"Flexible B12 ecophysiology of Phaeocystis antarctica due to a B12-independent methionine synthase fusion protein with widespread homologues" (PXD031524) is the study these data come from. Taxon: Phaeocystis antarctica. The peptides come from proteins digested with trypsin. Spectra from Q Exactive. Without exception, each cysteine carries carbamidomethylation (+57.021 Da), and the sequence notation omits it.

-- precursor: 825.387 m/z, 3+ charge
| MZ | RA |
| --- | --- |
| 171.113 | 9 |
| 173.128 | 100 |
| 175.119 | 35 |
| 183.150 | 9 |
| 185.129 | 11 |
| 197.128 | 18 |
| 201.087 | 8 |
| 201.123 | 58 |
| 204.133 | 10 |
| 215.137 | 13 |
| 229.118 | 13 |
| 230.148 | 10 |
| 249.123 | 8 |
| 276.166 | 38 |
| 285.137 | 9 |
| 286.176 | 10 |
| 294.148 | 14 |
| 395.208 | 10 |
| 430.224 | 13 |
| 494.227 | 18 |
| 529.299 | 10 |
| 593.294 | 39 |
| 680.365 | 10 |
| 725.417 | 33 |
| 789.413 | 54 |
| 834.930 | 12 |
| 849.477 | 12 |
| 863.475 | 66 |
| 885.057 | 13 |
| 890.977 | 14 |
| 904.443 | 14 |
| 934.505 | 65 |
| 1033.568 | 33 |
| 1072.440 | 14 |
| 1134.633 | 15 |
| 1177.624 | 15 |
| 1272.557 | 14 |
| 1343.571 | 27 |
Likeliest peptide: TVIDWEHFEDAINDPVVAEM(ox)K, 90%
Chemical formula: C110H164N26O37S
Backbone bonds with an ion: 8 of 20
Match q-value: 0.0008
Species: Phaeocystis antarctica
Stretches of unproven order: T1-V2, I3-D10, I12-N13, P15-V16, A18-E19, M20-K21
Ion assignments: 173.128: a2, 201.123: b2, 230.148: y2-CH4SO, 294.148: y2, 395.208: y7²⁺, 494.227: y4, 529.299: y5-CH4SO, 593.294: y5, 725.417: y7-CH4SO, 789.413: y7, 904.443: y8, 1272.557: b10, 1343.571: b11